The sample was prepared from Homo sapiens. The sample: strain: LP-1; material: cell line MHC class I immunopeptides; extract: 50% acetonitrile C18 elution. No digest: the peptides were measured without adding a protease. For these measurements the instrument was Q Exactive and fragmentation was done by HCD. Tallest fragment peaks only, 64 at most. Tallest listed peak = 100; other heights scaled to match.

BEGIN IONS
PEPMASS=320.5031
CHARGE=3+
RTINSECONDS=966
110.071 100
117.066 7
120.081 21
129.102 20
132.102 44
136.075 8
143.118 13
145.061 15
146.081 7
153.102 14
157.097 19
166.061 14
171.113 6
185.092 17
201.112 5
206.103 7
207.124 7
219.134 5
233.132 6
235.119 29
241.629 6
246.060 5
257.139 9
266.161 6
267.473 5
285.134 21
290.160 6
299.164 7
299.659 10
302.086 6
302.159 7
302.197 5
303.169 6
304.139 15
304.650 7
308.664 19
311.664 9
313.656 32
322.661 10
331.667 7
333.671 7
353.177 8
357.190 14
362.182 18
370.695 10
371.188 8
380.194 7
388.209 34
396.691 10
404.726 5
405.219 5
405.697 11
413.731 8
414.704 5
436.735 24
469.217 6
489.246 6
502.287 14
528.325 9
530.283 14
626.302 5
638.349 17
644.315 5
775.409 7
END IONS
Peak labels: 132.102 y1; 219.134 y2; 638.349 y6; 775.409 y7; 388.209 y7^2; 436.735 y8^2; 185.092 b2; 469.217 b4; 299.164 b5^2; 371.188 b7^2; 414.704 b8^2; 304.139 b3-H2O; 333.671 b6-H2O^2; 362.182 b7-H2O^2; 405.697 b8-H2O^2; 157.097 a2; 117.066 internal-SG-CO; 145.061 internal-SG; 207.124 internal-PH-CO; 235.119 internal-PH; 257.139 internal-HF-CO; 285.134 internal-HF; 110.071 imm. H; 120.081 imm. F
Best candidate: SPHFKSGSL (99%)
Molecular formula: C43H66N12O13 | Calculated mass: 958.4872 Da | Precursor error: +0.2 ppm | Share of listed intensity explained: 55% | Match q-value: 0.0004 | Protein: Glycogen debranching enzyme (AGL, P35573) | Precursor neutral mass: 958.487 Da